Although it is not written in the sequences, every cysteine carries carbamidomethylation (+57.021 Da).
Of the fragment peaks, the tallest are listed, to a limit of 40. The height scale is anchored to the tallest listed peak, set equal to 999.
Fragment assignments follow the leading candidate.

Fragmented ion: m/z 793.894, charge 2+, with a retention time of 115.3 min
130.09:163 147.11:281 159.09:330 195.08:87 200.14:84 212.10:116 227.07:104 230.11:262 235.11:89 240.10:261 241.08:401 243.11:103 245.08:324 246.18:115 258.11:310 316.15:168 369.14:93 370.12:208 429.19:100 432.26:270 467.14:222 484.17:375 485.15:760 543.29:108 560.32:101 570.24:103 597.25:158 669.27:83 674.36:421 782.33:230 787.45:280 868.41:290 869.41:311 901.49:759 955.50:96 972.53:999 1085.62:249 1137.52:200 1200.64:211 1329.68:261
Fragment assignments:
| m/z | ion |
|---|---|
| 147.11 | y1 |
| 246.18 | y2 |
| 432.26 | y3 |
| 560.32 | y4 |
| 674.36 | y5 |
| 787.45 | y6 |
| 901.49 | y7 |
| 972.53 | y8 |
| 1085.62 | y9 |
| 1200.64 | y10 |
| 1329.68 | y11 |
| 258.11 | b2 |
| 130.09 | y1-NH3 |
| 543.29 | y4-NH3 |
| 955.50 | y8-NH3 |
| 240.10 | b2-H2O |
| 241.08 | b2-NH3 |
| 369.14 | b3-H2O |
| 370.12 | b3-NH3 |
| 484.17 | b4-H2O |
| 485.15 | b4-NH3 |
| 597.25 | b5-H2O |
| 669.27 | b6-NH3 |
| 782.33 | b7-H2O |
| 1137.52 | b10-H2O |
| 230.11 | a2 |
| 227.07 | ED-H2O internal |
| 243.11 | NQ internal |
| 245.08 | ED internal |
| 429.19 | NQW internal |
| 159.09 | immonium W |
Ranking:
- QEEDLANINQWVK [99%]
PTMs: none
Chemical formula: C69H107N19O24
Theoretical neutral mass: 1585.7736 Da
Share of listed intensity explained: 85%
Precursor neutral mass: 1585.773 Da

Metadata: Proteins were cut into peptides with trypsin. Instrument: Q Exactive Plus.